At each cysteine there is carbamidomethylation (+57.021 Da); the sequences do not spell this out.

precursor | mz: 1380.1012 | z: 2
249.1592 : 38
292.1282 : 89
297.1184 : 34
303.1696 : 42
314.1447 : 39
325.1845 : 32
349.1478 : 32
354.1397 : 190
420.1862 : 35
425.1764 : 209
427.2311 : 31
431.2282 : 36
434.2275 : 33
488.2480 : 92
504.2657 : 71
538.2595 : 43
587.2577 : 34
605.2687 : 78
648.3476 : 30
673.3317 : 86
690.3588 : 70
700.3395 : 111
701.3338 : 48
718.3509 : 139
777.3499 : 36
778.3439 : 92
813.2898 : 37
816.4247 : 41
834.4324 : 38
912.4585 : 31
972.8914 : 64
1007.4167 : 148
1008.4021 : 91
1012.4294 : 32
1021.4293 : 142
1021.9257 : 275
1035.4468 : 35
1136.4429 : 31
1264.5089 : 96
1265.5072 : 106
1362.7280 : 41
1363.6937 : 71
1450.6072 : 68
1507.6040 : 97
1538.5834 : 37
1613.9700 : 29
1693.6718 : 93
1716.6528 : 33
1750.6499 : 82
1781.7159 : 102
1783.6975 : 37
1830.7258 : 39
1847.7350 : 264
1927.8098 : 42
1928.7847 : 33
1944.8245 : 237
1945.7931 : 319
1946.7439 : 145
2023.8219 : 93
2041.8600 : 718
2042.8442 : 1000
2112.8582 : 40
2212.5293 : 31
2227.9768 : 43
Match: IYQGAGGAPPPGGEGGEGGDEEGSEKDEL (0.90)
Molecular formula: C114H171N31O49
Calculated monoisotopic mass: 2758.1842 Da
Observed mass: 2758.188 Da
Residues whose order the peaks leave open: I1-G7, P11-G12, G13-E14, G16-E17, G18-D20, G23-E25, K26-L29
Peak assignments:
a2	249.16
int QGAG	314.14
int YQG	349.15
int YQGA	420.19
y4	504.27
a8	690.36
b8-18	700.34
b8-17	701.33
b8	718.35
y7	777.35
b10	912.46
y20^2	972.89
y21-18^2	1012.43
y21^2	1021.43
y21^2 isotope	1021.93
y9	1035.45
y12	1264.51
y12 isotope	1265.51
y14	1450.61
y15	1507.60
y17	1693.67
y19-17	1830.73
y19	1847.74
y20	1944.82
y21-18	2023.82
y21	2041.86
y22	2112.86

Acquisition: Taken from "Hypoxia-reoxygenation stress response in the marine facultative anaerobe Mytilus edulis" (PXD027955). Organism: Mytilus edulis. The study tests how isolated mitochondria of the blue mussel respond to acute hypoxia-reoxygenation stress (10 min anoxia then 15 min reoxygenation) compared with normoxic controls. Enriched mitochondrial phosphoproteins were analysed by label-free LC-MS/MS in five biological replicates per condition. Recorded for this sample: material: digestive gland mitochondria; extract: phosphoprotein enrichment; treatment: hypoxia-reoxygenation (10 min anoxia, 15 min reoxygenation). For digestion, trypsin was used. These spectra were measured on Q Exactive.